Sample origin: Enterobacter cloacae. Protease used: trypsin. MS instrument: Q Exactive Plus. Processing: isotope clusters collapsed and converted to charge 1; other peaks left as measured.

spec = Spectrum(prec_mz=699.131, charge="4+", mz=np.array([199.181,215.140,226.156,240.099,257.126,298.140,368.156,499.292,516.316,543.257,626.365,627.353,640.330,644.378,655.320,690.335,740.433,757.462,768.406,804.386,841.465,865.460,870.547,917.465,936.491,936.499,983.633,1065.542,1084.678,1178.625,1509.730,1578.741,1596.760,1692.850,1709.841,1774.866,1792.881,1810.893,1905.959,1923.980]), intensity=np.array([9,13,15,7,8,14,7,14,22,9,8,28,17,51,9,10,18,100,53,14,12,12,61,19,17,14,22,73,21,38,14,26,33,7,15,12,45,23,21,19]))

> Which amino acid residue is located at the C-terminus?
Lysine, i.e. K.

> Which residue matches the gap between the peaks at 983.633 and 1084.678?
The observed gap, 101.045, agrees with the residue mass of threonine (T), 101.048.

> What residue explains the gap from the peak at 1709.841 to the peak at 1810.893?
For a gap of 101.052, the match is threonine (T), with residue mass 101.048.

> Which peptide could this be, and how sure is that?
{"KPHYELPAELTDDSLTLLLQQQLK": 0.99}

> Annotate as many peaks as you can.
757.462  y6
1065.542  b9
870.547  y7
768.406  b6
644.378  y5
1792.881  b16-H2O
1178.625  b10
1596.760  b14
627.353  y5-NH3
1578.741  b14-H2O
1810.893  b16
983.633  y8
516.316  y4
1084.678  y9
1905.959  b17-H2O
1923.980  b17
740.433  y6-NH3
936.491  b8
226.156  b2
1709.841  b15
499.292  y4-NH3
1509.730  b13
298.140  internal-PAE
215.140  internal-LT
865.460  b7
655.320  b5
543.257  internal-HYEL
257.126  internal-QQ

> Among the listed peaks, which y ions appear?
y4, y5, y6, y7, y8 and y9.

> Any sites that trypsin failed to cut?
Zero.

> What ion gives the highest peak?
m/z 757.462 = y6; the last 6 residues (LQQQLK), charge 1+.